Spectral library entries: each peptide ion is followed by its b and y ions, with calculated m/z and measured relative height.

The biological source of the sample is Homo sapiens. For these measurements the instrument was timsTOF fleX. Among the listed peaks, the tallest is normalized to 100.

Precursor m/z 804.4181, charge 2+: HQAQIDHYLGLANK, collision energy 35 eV
266.125[43] b2
332.193[81] y3
445.277[25] y4
465.220[100] b4
502.298[14] y5
578.305[41] b5
615.382[37] y6
778.446[73] y7
830.390[47] b7
915.505[77] y8
993.454[48] b8
1030.532[30] y9
1106.538[11] b9
1342.711[25] y12
1347.680[46] b12

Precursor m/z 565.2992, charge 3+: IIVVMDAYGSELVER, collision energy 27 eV
326.244[56] b3
403.230[63] y3
425.312[39] b4
516.314[39] y4
556.353[48] b5
635.293[69] y11^2+
645.357[37] y5
671.380[100] b6
732.389[33] y6
734.361[82] y13^2+
742.417[23] b7
789.410[60] y7
905.480[26] b8
952.473[10] y8
1138.537[39] y10
1269.578[37] y11

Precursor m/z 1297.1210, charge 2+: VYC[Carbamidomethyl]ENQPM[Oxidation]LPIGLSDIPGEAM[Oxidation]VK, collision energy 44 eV
593.296[12] y5
747.371[64] y7
794.314[87] b6
891.367[60] b7
1038.402[29] b8
1062.514[100] y10

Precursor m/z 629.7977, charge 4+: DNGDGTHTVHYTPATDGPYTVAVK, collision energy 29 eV
389.229[47] y7^2+
417.740[59] y8^2+
517.334[100] y5
599.250[36] b11^2+
649.773[49] b12^2+
680.398[8] y6
733.818[71] b14^2+
777.451[59] y7
834.472[6] y8
870.366[56] b17^2+
949.499[41] y9
1050.547[6] y10
1050.948[27] b20^2+

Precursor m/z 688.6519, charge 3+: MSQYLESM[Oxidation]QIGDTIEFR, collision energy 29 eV
451.230[9] y3
475.751[86] y8^2+
510.202[36] b4
564.314[52] y4
613.298[33] y10^2+
623.286[23] b5
656.814[64] y11^2+
665.362[22] y5
721.335[100] y12^2+
752.328[52] b6
777.877[51] y13^2+
780.389[31] y6
837.410[87] y7
839.360[37] b7
950.494[10] y8
986.396[40] b8
1078.553[24] y9
1114.454[66] b9
1225.588[11] y10

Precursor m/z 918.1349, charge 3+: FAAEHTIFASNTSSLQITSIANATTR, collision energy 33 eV
377.214[60] y3
448.251[44] y4
524.293[48] y10^2+
538.264[17] b10^2+
562.294[45] y5
588.323[33] y11^2+
633.331[43] y6
644.865[100] y12^2+
645.809[58] b12^2+
657.299[30] b6
688.381[63] y13^2+
732.841[77] b14^2+
746.416[70] y7
770.383[34] b7
782.420[50] y15^2+
789.383[69] b15^2+
833.448[72] y8
853.413[62] b16^2+
882.958[30] y17^2+
909.955[42] b17^2+
917.452[62] b8
918.477[71] y18^2+
934.495[69] y9
960.479[65] b18^2+
988.489[39] b9
992.011[43] y19^2+
1003.995[50] b19^2+
1047.579[48] y10
1048.553[65] y20^2+
1060.537[46] b20^2+
1075.521[21] b10
1096.055[51] b21^2+
1153.077[28] b22^2+
1175.638[44] y11
1188.595[32] b23^2+
1189.564[32] b11
1239.119[33] b24^2+
1290.611[17] b12
1375.754[7] y13
1464.675[17] b14
1577.759[17] b15

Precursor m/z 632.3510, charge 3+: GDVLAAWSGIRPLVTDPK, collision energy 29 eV
244.166[21] y2
272.124[3] b3
385.208[19] b4
385.226[33] y7^2+
456.245[18] b5
460.240[20] y4
527.282[14] b6
548.330[47] y10^2+
591.846[34] y11^2+
684.885[33] y12^2+
713.362[9] b7
720.404[56] y13^2+
755.922[100] y14^2+
769.445[19] y7
800.394[22] b8
812.464[47] y15^2+
861.999[15] y16^2+
1038.631[19] y9
1095.652[12] y10
1126.600[7] b11

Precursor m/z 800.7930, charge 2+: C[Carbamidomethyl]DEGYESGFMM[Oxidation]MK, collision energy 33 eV
276.065[65] b2
405.107[76] b3
425.189[48] y3
462.129[25] b4
556.229[55] y4
625.192[68] b5
703.298[10] y5
754.235[52] b6
760.319[35] y6
841.267[38] b7
847.351[100] y7
898.288[37] b8
976.394[24] y8
1139.457[10] y9
1176.397[49] b10
1196.479[11] y10
1325.521[31] y11

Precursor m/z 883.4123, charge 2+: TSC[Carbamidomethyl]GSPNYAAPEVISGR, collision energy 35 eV
349.118[72] b3
406.139[21] b4
432.257[100] y4
493.171[75] b5
660.367[40] y6
704.267[10] b7
757.420[56] y7
828.457[47] y8
867.330[24] b8
899.495[76] y9
938.367[49] b9
1009.404[60] b10
1062.558[21] y10
1273.654[47] y12
1334.568[39] b13
1591.706[24] b16